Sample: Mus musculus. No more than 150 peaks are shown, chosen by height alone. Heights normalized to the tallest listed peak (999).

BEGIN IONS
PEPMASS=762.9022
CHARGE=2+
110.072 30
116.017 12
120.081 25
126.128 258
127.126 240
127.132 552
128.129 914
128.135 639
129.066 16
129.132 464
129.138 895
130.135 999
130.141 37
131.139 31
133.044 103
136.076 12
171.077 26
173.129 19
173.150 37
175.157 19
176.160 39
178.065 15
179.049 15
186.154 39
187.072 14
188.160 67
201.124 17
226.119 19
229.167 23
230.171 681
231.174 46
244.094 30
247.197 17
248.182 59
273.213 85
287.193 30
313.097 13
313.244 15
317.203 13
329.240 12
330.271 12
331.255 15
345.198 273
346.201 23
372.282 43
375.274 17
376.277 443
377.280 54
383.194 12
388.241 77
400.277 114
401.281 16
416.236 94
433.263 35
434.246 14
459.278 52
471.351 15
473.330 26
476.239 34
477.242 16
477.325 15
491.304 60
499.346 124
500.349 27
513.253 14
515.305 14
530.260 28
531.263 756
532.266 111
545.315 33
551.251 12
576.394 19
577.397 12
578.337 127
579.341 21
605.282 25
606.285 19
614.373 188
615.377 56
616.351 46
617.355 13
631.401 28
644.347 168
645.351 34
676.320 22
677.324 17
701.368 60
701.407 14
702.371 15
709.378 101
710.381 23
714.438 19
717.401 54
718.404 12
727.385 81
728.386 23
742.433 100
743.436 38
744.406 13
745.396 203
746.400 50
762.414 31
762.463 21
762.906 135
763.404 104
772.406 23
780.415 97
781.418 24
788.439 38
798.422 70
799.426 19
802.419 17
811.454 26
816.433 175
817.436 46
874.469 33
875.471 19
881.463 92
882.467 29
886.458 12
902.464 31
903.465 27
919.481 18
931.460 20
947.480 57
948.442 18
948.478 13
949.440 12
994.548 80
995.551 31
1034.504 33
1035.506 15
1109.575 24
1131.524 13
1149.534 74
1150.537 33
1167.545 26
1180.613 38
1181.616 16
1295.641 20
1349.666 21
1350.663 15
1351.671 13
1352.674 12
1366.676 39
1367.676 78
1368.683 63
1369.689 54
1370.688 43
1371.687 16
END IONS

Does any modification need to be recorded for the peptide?
Yes, report a TMT 6/10/11-plex tag on the N-terminus, deamidation on N3 and a TMT 6/10/11-plex tag on K10.

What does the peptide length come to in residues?
Number of residues: 10.

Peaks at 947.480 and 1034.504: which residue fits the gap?
gap=87.024; residue=serine (S); residue mass=87.032

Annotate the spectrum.
376.277  y(1) +K[TMT6plex]
491.304  y(2) +D
578.337  y(3) +S
709.378  y(4) +M
780.415  y(5) +A
881.463  y(6) +T
994.548  y(7) +L
1109.575  y(8) +N[Deamidated]
1180.613  y(9) +A
345.198  b(1) +[TMT6plex]-D
416.236  b(2) +A
531.263  b(3) +N[Deamidated]
644.347  b(4) +L
745.396  b(5) +T
816.433  b(6) +A
947.480  b(7) +M
1034.504  b(8) +S
1149.534  b(9) +D
513.253  b(3)-H2O
727.385  b(5)-H2O
798.422  b(6)-H2O
1131.524  b(9)-H2O
317.203  a(1)
388.241  a(2)
616.351  a(4)
717.401  a(5)
788.439  a(6)
919.481  a(7)
762.906  parent^2
187.072  int(AN[Deamidated])
230.171  intact tag
126.128  tag reporter
127.126  tag reporter
127.132  tag reporter
128.129  tag reporter
128.135  tag reporter
129.132  tag reporter
129.138  tag reporter
130.135  tag reporter
130.141  tag reporter
131.139  tag reporter
231.174  intact tag M+1
346.201  b(1) M+1
377.280  y(1) M+1
532.266  b(3) M+1
579.341  y(3) M+1
617.355  a(4) M+1
645.351  b(4) M+1
710.381  y(4) M+1
718.404  a(5) M+1
728.386  b(5)-H2O M+1
746.400  b(5) M+1
763.404  parent^2 M+1
781.418  y(5) M+1
799.426  b(6)-H2O M+1
817.436  b(6) M+1
882.467  y(6) M+1
948.478  b(7) M+1
995.551  y(7) M+1
1035.506  b(8) M+1
1150.537  b(9) M+1
1181.616  y(9) M+1

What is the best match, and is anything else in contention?
[TMT6plex]-DAN[Deamidated]LTAMSDK[TMT6plex] (confidence 99%)

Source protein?
Neuroserpin (Serpini1, O35684), residues 319 to 328.

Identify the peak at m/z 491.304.
The peak at m/z 491.304 belongs to y(2), i.e. the last 2 residues (DK), charge 1+.

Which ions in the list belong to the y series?
y1, y2, y3, y4, y5, y6, y7, y8 and y9.